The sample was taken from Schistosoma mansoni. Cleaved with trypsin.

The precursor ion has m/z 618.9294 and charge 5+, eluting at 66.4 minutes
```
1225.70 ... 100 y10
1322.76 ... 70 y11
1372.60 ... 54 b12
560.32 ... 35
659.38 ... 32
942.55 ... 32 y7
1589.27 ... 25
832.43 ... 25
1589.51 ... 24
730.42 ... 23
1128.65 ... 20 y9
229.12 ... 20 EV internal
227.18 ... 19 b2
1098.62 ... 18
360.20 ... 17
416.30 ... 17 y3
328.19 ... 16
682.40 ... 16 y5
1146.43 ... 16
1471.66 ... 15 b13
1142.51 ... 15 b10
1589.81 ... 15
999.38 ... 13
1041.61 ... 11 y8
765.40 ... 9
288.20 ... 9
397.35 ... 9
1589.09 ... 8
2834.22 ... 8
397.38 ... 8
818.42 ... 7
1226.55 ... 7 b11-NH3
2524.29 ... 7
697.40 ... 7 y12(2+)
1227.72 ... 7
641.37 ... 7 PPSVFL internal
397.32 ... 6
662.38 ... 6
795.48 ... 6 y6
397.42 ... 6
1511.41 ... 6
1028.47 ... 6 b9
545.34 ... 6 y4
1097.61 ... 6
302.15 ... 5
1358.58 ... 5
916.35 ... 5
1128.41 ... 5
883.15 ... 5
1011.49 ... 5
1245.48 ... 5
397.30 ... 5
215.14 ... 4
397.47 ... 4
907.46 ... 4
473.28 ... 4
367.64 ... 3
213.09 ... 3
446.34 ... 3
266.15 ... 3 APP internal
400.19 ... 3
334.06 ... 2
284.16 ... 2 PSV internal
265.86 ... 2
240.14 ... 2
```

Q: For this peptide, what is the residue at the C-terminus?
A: Residue: lysine (K).

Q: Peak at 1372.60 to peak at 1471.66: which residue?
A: Gap: 99.06 | Match: valine (V) | Residue mass: 99.07

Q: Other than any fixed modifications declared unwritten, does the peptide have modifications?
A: None to report.

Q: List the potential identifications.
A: LLSEAHFDDNTEVLIAPPSVFLHEIRK (99%)

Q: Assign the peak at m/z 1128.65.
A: m/z 1128.65 = y9; the last 9 residues (SVFLHEIRK), charge 1+.

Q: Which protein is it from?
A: Triosephosphate isomerase (TPI, P48501), residues 28 to 54 (shared; other genes: 1).

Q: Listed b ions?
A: b2, b9, b10, b12 and b13.

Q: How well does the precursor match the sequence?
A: theoretical_mz=618.9310; error=-2.6 ppm.